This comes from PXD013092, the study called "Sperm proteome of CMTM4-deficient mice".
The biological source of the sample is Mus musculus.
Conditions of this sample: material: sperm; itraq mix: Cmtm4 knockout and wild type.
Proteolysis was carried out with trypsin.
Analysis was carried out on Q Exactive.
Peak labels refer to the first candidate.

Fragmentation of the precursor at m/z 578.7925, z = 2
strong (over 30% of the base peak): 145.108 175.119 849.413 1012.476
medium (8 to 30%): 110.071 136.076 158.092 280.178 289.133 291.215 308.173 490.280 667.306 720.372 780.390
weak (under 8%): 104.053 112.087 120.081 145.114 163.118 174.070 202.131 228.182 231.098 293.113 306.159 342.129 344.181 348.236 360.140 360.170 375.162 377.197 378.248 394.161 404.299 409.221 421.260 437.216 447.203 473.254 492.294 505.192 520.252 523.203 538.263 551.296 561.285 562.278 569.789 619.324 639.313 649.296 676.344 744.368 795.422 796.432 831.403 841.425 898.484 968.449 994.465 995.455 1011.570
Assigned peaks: imm M = 104.053, imm R-NH3 = 112.087, imm Y = 136.076, whole tag = 145.108, y1-NH3 = 158.092, y1 = 175.119, internal-ET = 231.098, a1 = 280.178, y2-NH3 = 289.133, y2 = 306.159, b1 = 308.173, internal-ETE-H2O = 342.129, internal-TEL = 344.181, internal-ETE = 360.140, y3-NH3 = 360.170, y3 = 377.197, a2 = 409.221, b2 = 437.216, y4-NH3 = 473.254, y4 = 490.280, b3-H2O = 520.252, b3 = 538.263, p-H2O++ = 569.789, y5 = 619.324, a4 = 639.313, b4-H2O = 649.296, b4 = 667.306, y6 = 720.372, b5 = 780.390, y7-H2O = 831.403, y7 = 849.413
Sequence: (itraq4)-YETELAMR, high, 99%
Modified residues: an iTRAQ 4-plex tag on the N-terminus | Molecular formula: C47[13C]3H81N12[15N]O16S | Theoretical neutral mass: 1155.5716 Da | Mass error: -1.0 ppm | Share of listed intensity explained: 59% | Cleavages seen: 7 of 7 | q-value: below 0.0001 | Organism: Mus musculus | Observed mass: 1155.570 Da | Order taken from the database: none